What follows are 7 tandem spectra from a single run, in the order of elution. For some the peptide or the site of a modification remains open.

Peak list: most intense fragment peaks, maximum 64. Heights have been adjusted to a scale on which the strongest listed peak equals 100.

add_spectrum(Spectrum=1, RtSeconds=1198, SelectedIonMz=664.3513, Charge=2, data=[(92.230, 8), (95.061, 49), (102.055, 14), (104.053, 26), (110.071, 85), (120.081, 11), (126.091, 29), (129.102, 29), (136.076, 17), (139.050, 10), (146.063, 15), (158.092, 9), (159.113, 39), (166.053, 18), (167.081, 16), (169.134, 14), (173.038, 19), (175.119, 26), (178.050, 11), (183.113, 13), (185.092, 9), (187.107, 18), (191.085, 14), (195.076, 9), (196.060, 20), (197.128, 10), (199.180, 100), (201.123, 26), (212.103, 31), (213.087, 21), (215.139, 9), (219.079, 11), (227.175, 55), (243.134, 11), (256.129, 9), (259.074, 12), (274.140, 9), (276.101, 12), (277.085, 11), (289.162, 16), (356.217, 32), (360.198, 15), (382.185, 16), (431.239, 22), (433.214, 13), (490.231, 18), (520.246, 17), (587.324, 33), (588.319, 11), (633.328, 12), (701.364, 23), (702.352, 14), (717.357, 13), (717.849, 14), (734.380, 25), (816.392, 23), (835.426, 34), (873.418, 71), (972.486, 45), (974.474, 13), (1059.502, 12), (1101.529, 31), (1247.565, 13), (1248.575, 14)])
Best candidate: LIEVGNN[Deamidated]GVAAGGR
Confidence: 90%
Other possibilities: LIEVGN[Deamidated]NGVAAGGR 10%
The fragments leave the site open.
Elemental formula: C55H94N18O20
Share of listed intensity explained: 36%
Identified fragments under the best match: 102.055 immonium E | 158.092 y1-NH3 | 175.119 y1 | 199.180 a2 | 227.175 b2 | 289.162 y3 | 356.217 b3 | 360.198 y4 | 431.239 y5 | 587.324 y7 | 702.352 y8 | 816.392 y9 | 873.418 y10 | 972.486 y11 | 1101.529 y12

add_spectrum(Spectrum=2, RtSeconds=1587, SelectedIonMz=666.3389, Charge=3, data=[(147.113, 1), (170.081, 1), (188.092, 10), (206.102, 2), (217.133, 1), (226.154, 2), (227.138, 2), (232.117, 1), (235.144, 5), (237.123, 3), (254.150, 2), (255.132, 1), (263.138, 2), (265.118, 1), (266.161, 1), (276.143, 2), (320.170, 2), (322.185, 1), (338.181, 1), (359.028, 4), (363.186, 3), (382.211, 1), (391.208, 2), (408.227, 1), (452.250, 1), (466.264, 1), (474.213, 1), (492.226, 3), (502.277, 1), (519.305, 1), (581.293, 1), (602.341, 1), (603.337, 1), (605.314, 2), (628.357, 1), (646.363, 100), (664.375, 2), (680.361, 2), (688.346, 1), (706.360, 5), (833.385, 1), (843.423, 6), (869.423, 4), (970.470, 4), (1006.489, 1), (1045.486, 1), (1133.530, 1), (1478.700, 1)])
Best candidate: [Delta:H(2)C(2)]-LNHKPFTYTYTIESEK
Confidence: 85%
Share of listed intensity explained: 20%
Protein: Larval serum protein 1 beta chain (Lsp1beta, P11996)
Position in protein: 565-580
Organism: Drosophila melanogaster
Identified fragments: 147.113 y1 | 226.154 a2 | 237.123 b2-NH3 | 254.150 b2 | 363.186 y3 | 382.211 b6++ | 391.208 b3 | 474.213 y4-H2O | 492.226 y4 | 502.277 b4-NH3 | 519.305 b4 | 605.314 y5 | 688.346 y6-H2O | 706.360 y6 | 869.423 y7 | 970.470 y8 | 1133.530 y9 | 1478.700 y12

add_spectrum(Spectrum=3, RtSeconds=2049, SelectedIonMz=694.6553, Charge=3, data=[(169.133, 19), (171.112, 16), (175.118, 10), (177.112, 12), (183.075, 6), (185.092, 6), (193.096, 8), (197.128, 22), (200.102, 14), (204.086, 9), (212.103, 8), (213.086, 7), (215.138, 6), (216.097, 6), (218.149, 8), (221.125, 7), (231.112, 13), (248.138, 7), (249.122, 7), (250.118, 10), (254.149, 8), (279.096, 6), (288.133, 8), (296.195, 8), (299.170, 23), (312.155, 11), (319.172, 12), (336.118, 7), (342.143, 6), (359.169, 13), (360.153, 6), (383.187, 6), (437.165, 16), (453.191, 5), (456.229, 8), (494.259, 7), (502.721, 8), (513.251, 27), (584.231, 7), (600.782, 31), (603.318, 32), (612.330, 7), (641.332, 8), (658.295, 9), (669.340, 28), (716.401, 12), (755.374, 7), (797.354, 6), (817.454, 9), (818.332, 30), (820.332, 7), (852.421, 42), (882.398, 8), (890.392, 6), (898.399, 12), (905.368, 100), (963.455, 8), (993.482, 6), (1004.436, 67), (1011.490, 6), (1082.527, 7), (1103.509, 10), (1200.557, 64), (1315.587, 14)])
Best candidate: VAQFTGYDPVVSC[+45.9877]GVGHGSR
Confidence: 90%
Protein: Larval serum protein 2 (Lsp2, Q24388)
Position in protein: 639-658
Organism: Drosophila melanogaster
Identified fragments: 169.133 internal PV-CO | 171.112 b2 | 175.118 y1 | 185.092 internal DP-CO | 197.128 internal PV | 200.102 internal AQ | 213.086 internal DP | 231.112 internal FT-H2O | 249.122 internal FT | 279.096 internal YD | 296.195 internal PVV | 299.170 b3 | 312.155 internal DPV | 319.172 y3 | 336.118 internal GYD | 437.165 internal TGYD | 453.191 y9++ | 456.229 y4 | 502.721 y10++ | 513.251 y5 | 600.782 y12++ | 658.295 y13++ | 669.340 y7 | 818.332 y8 | 882.398 b8 | 905.368 y9 | 1004.436 y10 | 1103.509 y11 | 1200.557 y12 | 1315.587 y13

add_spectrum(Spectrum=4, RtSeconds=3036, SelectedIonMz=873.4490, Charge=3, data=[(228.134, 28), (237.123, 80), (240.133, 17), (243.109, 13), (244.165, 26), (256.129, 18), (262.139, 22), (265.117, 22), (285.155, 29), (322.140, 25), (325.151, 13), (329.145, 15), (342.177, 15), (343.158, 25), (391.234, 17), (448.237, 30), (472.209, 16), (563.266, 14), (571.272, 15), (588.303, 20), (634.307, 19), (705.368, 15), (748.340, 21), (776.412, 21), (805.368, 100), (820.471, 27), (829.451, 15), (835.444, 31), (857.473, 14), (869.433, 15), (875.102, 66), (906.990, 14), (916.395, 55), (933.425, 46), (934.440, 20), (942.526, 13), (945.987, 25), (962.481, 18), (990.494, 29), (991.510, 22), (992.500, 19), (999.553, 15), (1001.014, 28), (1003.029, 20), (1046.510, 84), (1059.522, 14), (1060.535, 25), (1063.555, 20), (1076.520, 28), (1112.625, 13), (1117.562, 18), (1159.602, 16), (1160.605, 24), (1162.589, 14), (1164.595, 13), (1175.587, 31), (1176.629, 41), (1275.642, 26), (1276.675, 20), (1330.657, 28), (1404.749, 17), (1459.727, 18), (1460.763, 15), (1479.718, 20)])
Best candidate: EKFDVETINVLGNIIQGNADSVDK
Confidence: 99%
Elemental formula: C113H184N30O41
Share of listed intensity explained: 39%
Protein: Larval serum protein 2 (Lsp2, Q24388)
Position in protein: 343-366
Organism: Drosophila melanogaster
Identified fragments: 240.133 b2-H2O | 243.109 internal GNA | 262.139 y2 | 285.155 internal LGN | 448.237 y4 | 563.266 y5 | 588.303 b10++ | 634.307 y6 | 748.340 b6 | 805.368 y8 | 916.395 y9-NH3 | 933.425 y9 | 962.481 b8 | 991.510 y19-H2O++ | 1046.510 y10 | 1076.520 b9 | 1159.602 y11 | 1175.587 b10 | 1330.657 y13 | 1459.727 b13

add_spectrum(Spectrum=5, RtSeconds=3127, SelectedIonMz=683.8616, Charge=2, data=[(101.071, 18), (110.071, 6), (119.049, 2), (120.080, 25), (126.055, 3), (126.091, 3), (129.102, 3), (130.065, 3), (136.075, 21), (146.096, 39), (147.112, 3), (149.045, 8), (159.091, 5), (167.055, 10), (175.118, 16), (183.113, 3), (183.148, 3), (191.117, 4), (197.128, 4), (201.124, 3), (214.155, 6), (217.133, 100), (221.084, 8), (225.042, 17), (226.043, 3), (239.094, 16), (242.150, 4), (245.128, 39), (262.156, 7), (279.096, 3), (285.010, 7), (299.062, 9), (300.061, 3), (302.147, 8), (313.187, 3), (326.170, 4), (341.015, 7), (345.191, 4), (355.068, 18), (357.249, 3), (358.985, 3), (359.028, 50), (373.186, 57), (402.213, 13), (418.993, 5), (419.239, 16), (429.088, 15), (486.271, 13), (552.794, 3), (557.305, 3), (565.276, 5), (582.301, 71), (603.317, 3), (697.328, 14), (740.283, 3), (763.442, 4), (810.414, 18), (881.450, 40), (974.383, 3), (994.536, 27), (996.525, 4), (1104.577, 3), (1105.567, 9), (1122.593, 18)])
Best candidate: [Delta:H(2)C(2)]-AFQLALDYPFR
Confidence: 85%
Share of listed intensity explained: 65%
Identified fragments: 101.071 immonium Q | 120.080 immonium F | 136.075 immonium Y | 175.118 y1 | 214.155 internal QL-CO | 217.133 a2 | 242.150 internal QL | 245.128 b2 | 279.096 internal DY | 313.187 internal QLA | 345.191 a3 | 373.186 b3 | 402.213 y3-NH3 | 419.239 y3 | 486.271 b4 | 552.794 y9-H2O++ | 557.305 b5 | 565.276 y4-NH3 | 582.301 y4 | 697.328 y5 | 810.414 y6 | 881.450 y7 | 994.536 y8 | 1104.577 y9-H2O | 1105.567 y9-NH3 | 1122.593 y9

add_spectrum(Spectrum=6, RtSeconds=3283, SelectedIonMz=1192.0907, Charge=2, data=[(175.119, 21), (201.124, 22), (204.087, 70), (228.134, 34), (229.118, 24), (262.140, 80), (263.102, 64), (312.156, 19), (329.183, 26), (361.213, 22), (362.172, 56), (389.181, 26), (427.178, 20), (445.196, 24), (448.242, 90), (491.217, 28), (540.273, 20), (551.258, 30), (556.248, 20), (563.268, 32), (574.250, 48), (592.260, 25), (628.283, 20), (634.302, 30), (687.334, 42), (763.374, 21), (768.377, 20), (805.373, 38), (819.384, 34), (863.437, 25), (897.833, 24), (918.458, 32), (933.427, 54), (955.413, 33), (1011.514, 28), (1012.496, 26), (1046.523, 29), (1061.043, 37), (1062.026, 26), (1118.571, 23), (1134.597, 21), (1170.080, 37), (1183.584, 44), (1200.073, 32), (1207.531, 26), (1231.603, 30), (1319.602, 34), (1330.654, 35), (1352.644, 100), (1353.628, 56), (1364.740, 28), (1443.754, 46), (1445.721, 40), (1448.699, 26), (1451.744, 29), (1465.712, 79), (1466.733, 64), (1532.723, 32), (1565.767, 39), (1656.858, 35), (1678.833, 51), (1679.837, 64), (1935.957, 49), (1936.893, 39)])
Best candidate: unassigned

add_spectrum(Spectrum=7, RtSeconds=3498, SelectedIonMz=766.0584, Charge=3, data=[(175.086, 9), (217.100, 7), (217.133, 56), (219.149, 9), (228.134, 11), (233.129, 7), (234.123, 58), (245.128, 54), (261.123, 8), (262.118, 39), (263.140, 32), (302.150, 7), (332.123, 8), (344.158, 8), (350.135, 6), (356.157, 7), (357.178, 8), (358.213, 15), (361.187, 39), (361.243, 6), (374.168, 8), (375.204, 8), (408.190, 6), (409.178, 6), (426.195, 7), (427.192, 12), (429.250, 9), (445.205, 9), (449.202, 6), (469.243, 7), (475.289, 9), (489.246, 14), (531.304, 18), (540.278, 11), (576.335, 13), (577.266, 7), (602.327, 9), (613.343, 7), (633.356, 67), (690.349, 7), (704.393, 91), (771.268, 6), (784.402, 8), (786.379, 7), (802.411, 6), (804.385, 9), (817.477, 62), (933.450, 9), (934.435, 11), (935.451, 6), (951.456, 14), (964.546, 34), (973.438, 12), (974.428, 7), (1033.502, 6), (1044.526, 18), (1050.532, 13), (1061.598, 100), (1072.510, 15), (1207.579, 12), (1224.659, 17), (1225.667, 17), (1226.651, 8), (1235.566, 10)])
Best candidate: NFVQIDSFVYPFIAGTNTIK, carrying a sodium ion in place of a proton (+21.982 Da) at an undetermined site
Confidence: 90%
Protein: Larval serum protein 1 gamma chain (Lsp1gamma, P11997)
Position in protein: 603-622
Organism: Drosophila melanogaster
Identified fragments: 217.133 internal PF-CO | 228.134 internal VQ | 233.129 internal YP-CO | 234.123 a2 | 245.128 internal PF | 261.123 internal YP | 262.118 b2 | 263.140 internal VY | 344.158 b3-NH3 | 358.213 internal PFI | 361.187 b3 | 361.243 y3 | 374.168 internal GTNT | 375.204 internal FVQ | 408.190 internal YPF | 429.250 internal PFIA | 475.289 y4 | 489.246 b4 | 531.304 y10++ | 576.335 y5 | 602.327 b5 | 633.356 y6 | 704.393 y7 | 817.477 y8 | 964.546 y9 | 973.438 b8 | 1061.598 y10 | 1072.510 b9 | 1207.579 a10 | 1224.659 y11 | 1225.667 y11 M+1 | 1235.566 b10

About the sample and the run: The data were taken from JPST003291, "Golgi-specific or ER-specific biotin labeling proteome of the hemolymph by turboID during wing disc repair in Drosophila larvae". Biological source: Drosophila melanogaster. Experimental condition: material: larval hemolymph; genotype: fat body Mgat2-V5-TurboID (Golgi-targeted); treatment: wing disc ablation. enzyme=trypsin. Note that the data were acquired on Q Exactive with HCD fragmentation.